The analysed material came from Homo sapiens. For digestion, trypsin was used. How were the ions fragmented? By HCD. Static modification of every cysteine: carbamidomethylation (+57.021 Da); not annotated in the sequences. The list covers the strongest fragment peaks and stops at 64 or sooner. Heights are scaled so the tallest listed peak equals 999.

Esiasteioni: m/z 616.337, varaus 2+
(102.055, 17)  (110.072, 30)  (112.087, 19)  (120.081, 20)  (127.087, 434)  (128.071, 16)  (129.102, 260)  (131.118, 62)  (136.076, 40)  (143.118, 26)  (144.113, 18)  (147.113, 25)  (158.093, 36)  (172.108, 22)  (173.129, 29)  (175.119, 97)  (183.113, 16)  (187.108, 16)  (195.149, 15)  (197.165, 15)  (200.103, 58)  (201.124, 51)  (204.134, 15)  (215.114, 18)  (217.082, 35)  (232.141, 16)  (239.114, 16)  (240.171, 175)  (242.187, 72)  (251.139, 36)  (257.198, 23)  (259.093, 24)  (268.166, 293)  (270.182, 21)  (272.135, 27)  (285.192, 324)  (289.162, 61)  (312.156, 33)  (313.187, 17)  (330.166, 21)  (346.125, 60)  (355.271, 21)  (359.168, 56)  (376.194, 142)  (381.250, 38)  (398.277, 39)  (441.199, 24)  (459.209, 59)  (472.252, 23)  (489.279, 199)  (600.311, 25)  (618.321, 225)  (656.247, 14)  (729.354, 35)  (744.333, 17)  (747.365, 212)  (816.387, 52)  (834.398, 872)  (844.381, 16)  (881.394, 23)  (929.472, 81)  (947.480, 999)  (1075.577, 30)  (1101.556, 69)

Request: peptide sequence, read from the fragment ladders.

The precursor ion (m/z 616.337, charge 2+) has a neutral mass of 1230.659 Da.

y fragments, read from the C-terminus, starting with one water and one proton (19.018):
y1 175.119: +156.101 = R
y2 232.141: +57.022 = G
y3 289.162: +57.021 = G
y4 376.194: +87.032 = S
y5 489.279: +113.085 = L/I
y6 618.321: +129.042 = E
y7 747.365: +129.044 = E
y8 834.398: +87.033 = S
y9 947.480: +113.082 = L/I
y10 1075.577: +128.097 = K
What is left from the last y ion to MH+: 156.09 = a mass that would fit R, or G + V

b-ion series, N-terminus onward, starting at 1.007 (a proton):
b2 285.192: +284.185 = a mass that would fit K + R
b3 398.277: +113.085 = L/I

These steps get as far as <156.09>KLSEELSGGR, leaving the gaps open. Any L could be I.

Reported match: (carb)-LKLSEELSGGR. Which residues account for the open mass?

(carb)-L weighs 156.090, for the gap of 156.09.
Calculated mass 1230.657 Da; observed 1230.659 Da.

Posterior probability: 99%
Fragment annotation: 947.480 y9 | 834.398 y8 | 285.192 b2 | 268.166 b2-NH3 | 129.102 a1 | 618.321 y6 | 747.365 y7 | 489.279 y5 | 376.194 y4 | 175.119 y1 | 929.472 y9-H2O | 242.187 KL internal | 289.162 y3 | 346.125 SEE internal | 459.209 LSEE internal | 359.168 y4-NH3 | 816.387 y8-H2O | 201.124 LS internal | 398.277 b3 | 381.250 b3-NH3 | 158.093 y1-NH3 | 217.082 SE internal | 729.354 y7-H2O | 312.156 LSE-H2O internal | 1075.577 y10 | 173.129 LS-CO internal | 272.135 y3-NH3 | 600.311 y6-H2O | 259.093 EE internal | 257.198 a2 | 330.166 LSE internal | 112.087 R-NH3 immonium | 215.114 y2-NH3 | 102.055 E immonium | 183.113 LS-H2O internal | 232.141 y2